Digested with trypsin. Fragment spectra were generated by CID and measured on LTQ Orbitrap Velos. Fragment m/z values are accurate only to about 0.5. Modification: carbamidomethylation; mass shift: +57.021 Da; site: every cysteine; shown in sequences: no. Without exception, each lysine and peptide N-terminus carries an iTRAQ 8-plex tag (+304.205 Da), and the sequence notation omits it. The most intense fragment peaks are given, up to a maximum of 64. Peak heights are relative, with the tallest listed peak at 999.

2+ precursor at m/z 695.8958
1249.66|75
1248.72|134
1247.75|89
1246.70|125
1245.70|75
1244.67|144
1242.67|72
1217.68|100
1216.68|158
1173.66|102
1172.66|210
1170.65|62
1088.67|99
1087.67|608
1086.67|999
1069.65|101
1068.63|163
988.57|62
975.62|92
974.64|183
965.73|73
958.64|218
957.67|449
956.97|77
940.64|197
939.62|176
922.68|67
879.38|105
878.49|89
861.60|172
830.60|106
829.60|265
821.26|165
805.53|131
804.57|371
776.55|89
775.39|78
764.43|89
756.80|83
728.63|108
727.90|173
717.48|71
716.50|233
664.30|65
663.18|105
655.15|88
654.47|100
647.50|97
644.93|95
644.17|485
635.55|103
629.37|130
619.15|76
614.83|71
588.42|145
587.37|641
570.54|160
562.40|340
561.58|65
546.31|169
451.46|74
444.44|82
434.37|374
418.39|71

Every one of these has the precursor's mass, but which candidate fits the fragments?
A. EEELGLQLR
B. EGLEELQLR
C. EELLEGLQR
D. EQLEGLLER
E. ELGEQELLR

Option D: EQLEGLLER. Matches (b and y ions) = 5 for A, 4 for B, 5 for C, 11 for D and 4 for E.

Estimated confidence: 99%
Labelled peaks: {"587.37": "y5", "716.50": "y6", "829.60": "y7", "957.67": "y8", "434.37": "b1", "562.40": "b2", "804.57": "b4", "861.60": "b5", "974.64": "b6", "1216.68": "b8", "939.62": "y8-H2O", "940.64": "y8-NH3", "647.50": "a3", "776.55": "a4", "588.42": "y5 13C", "717.48": "y6 13C", "805.53": "b4 13C", "830.60": "y7 13C", "958.64": "y8 13C", "975.62": "b6 13C", "1217.68": "b8 13C"}